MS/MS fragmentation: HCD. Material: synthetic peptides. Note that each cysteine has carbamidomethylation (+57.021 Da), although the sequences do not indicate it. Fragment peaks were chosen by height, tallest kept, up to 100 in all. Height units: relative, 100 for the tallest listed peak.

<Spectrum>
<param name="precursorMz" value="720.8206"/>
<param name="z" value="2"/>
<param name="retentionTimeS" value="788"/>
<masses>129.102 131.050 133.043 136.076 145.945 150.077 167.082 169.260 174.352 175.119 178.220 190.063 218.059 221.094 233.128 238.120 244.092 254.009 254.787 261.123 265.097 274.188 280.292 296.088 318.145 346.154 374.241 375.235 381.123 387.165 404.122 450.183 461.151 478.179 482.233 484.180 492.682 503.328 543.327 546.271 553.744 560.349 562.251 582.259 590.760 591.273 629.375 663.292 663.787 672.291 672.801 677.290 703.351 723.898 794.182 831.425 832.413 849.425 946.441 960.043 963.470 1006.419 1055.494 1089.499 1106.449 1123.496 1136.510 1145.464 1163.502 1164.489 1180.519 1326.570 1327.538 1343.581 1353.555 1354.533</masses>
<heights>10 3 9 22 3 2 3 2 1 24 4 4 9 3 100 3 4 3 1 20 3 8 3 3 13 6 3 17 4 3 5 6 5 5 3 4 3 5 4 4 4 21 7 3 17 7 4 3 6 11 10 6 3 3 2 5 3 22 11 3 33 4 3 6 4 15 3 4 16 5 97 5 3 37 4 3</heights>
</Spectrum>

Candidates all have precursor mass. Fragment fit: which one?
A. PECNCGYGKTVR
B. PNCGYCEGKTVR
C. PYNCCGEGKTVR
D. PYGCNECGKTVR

D, sequence PYGCNECGKTVR. Compare the matched b and y ions: 7 for A, 8 for B, 10 for C and 17 for D.

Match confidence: 99%
Ions assigned: 133.043 = imm(C(cam)) | 136.076 = imm(Y) | 175.119 = y1 | 190.063 = internal GC-CO | 218.059 = internal GC | 221.094 = internal YG | 233.128 = a2 | 244.092 = internal NE | 261.123 = b2 | 274.188 = y2 | 318.145 = b3 | 346.154 = internal CGK | 375.235 = y3 | 381.123 = internal YGC | 404.122 = internal CNE | 450.183 = a4 | 478.179 = b4 | 482.233 = y8 2+ | 503.328 = y4 | 543.327 = y5-NH3 | 553.744 = y9-NH3 2+ | 560.349 = y5 | 562.251 = y9 2+ | 590.760 = y10 2+ | 663.292 = y11-H2O 2+ | 663.787 = y11-NH3 2+ | 672.291 = y11 2+ | 703.351 = y6-NH3 | 831.425 = y7-H2O | 849.425 = y7 | 946.441 = y8-NH3 | 963.470 = y8 | 1123.496 = y9 | 1163.502 = y10-NH3 | 1180.519 = y10 | 1326.570 = y11-NH3 | 1343.581 = y11